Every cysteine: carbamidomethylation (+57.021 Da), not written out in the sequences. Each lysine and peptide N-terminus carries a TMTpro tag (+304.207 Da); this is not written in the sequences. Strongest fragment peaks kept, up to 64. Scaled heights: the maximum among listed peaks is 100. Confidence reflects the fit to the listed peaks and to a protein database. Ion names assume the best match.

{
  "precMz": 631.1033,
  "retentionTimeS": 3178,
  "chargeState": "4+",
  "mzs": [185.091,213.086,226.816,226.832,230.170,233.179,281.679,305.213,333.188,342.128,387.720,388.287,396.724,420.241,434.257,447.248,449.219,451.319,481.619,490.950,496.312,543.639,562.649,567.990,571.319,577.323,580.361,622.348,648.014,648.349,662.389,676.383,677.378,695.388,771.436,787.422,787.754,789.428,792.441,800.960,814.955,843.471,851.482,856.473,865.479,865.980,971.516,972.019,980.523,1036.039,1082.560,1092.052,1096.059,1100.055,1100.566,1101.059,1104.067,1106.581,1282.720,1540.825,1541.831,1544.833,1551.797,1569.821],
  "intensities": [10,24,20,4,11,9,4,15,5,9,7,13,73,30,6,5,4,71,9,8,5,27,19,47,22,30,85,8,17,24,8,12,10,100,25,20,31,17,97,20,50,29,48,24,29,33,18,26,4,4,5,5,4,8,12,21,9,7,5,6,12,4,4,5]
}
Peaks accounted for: int PD-CO 185.091, int PD 213.086, y2-H2O^2 281.679, intact tag 305.213, int PDE 342.128, y4-H2O^2 387.720, y4^2 396.724, b1 420.241, y5^2 447.248, y1 451.319, b7^3 490.950, b3-NH3^2 496.312, b9^3 543.639, b10^3 577.323, y2 580.361, b12^3 648.014, b12^3 M+1 648.349, y3-H2O 677.378, y3 695.388, b8^2 771.436, y4 792.441, b9^2 814.955, b10-H2O^2 856.473, b10^2 865.479, b10^2 M+1 865.980, b12^2 971.516, b12^2 M+1 972.019, y6 980.523, b13^2 1036.039
Rank 1: DKRPFSMASTPDEK - 99%
Elemental formula: C92[13C]21H184N22[15N]6O33S
Precursor mass error: +0.5 ppm
Explained intensity: 65%
Backbone bonds with an ion: 8 of 13
Measured neutral mass: 2520.384 Da
Residues whose order the peaks leave open: K2-M7

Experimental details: Digest: trypsin. The mass spectrometer used for acquisition was Orbitrap Fusion Lumos.